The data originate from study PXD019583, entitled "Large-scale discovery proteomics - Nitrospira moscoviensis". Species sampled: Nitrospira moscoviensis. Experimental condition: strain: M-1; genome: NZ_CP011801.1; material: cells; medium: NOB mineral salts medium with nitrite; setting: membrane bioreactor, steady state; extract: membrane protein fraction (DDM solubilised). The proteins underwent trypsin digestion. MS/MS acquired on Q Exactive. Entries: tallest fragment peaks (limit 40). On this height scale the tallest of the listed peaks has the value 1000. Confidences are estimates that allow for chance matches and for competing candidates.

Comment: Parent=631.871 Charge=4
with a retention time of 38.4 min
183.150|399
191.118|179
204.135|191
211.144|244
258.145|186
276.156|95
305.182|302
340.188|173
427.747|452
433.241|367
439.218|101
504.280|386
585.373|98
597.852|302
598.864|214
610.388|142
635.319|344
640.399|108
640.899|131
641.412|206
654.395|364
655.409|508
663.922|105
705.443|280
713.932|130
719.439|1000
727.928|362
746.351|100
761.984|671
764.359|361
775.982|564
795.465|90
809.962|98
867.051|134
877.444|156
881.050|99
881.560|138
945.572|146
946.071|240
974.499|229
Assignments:
m/z 183.15: int LP-CO
m/z 191.12: a2+
m/z 204.14: y2+
m/z 211.14: int LP
m/z 305.18: y3+
m/z 340.19: int PLE
m/z 433.24: y5+
m/z 504.28: y6+
m/z 598.86: b10++
m/z 635.32: y7+
m/z 655.41: b11++
m/z 719.44: b12++
m/z 746.35: y8-H2O+
m/z 764.36: y8+
m/z 775.98: b13++
m/z 877.44: y9+
m/z 881.05: b15++
m/z 945.57: b16++
m/z 946.07: b16++ M+1
m/z 974.50: y10+
Top hit: AFPRLTLRQIIQLPLEMAGATGK (confidence 0.90)
Modified residues: none
Formula: C114H194N32O30S
Theoretical neutral mass: 2523.4359 Da
Share of listed intensity explained: 60%
Bonds covered: 11 of 22
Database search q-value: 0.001
Protein match: Small ribosomal subunit protein uS9 (rpsI, A0A0K2GB35)
Residues: 38-60
Precursor neutral mass: 2523.455 Da